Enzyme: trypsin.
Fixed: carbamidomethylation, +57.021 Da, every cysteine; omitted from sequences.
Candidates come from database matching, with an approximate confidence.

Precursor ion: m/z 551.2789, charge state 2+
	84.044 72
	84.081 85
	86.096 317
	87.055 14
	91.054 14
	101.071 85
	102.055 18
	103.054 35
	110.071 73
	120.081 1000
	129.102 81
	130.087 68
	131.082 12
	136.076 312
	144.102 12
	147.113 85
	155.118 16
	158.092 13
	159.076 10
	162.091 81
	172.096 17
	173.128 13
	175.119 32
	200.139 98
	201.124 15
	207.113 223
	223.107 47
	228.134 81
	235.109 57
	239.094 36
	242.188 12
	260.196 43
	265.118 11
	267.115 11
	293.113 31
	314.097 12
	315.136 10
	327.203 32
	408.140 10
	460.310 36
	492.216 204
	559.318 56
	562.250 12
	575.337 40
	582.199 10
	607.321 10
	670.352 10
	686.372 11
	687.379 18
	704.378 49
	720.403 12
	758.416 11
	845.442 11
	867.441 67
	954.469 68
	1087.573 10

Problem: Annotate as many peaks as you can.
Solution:
y1	147.113
y2	260.196
y4	460.310
y5	575.337
y6	704.378
y7	867.441
y8	954.469
b2	235.109
y1-18	129.102
y1-17	130.087
y6-18	686.372
a2	207.113
int(SL-28)	173.128
int(SL)	201.124
int(YE-28)	265.118
int(YE)	293.113
int(YED)	408.140
Imm-E-18	84.044
Imm-K-17	84.081
Imm-L/I	86.096
Imm-E	102.055
Imm-F	120.081
Imm-Y	136.076

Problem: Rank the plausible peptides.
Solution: {"FSYEDSLLK": "99%"}

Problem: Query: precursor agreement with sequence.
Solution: Theory gives m/z 551.2768; the error is then +3.9 ppm.

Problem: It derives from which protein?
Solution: Uncharacterized protein (B0X41_06325, A0A2A6X351, Helicobacter pylori), residues 41 to 49; it is shared, with other genes numbering 36.

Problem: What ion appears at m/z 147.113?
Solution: The peak at m/z 147.113 belongs to y1, i.e. the last residue (K), charge 1+.